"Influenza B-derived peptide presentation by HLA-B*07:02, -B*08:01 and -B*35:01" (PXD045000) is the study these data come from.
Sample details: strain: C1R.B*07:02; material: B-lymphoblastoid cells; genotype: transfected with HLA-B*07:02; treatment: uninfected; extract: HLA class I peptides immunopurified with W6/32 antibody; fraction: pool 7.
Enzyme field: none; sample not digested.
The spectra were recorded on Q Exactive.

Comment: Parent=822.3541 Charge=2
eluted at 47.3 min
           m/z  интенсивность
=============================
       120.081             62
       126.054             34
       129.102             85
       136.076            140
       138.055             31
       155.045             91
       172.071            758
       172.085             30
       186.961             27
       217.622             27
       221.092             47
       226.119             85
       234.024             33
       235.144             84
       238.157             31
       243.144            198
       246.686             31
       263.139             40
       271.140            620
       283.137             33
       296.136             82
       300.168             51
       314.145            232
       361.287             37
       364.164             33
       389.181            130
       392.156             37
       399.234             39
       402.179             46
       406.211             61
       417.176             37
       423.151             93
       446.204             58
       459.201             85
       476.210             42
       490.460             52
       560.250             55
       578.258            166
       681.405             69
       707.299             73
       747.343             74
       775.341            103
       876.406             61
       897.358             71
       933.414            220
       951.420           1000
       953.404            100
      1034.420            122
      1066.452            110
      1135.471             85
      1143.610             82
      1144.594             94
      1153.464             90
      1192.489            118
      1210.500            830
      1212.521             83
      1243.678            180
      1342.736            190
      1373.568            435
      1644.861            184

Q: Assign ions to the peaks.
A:
120.081  immonium F
136.076  immonium Y
155.045  b2-NH3
172.071  b2
221.092  internal YG
235.144  internal VY-CO
243.144  a3
263.139  internal VY
271.140  b3
296.136  y3-H2O
314.145  y3
402.179  internal TYH
417.176  b4-NH3
423.151  internal YGSD
459.201  y4-H2O
476.210  y8++
560.250  b6-H2O
578.258  b6
707.299  y6
775.341  internal PFETYH
933.414  y8-H2O
951.420  y8
1066.452  b10
1135.471  y10-H2O
1192.489  y11-H2O
1210.500  y11
1373.568  y12

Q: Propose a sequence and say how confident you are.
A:
  GNVYGSDPFETYHTG [0.99]

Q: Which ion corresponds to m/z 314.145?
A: That peak, m/z 314.145, is y3: the last 3 residues (HTG), charge 1+.

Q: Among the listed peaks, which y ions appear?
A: y3, y6, y8, y11 and y12.

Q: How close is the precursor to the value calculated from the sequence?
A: The m/z should be 822.3523 in theory, so the error is +2.2 ppm.

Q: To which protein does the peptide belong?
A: Leucine-rich repeats and immunoglobulin-like domains protein 3 (LRIG3, Q6UXM1), residues 933 to 947.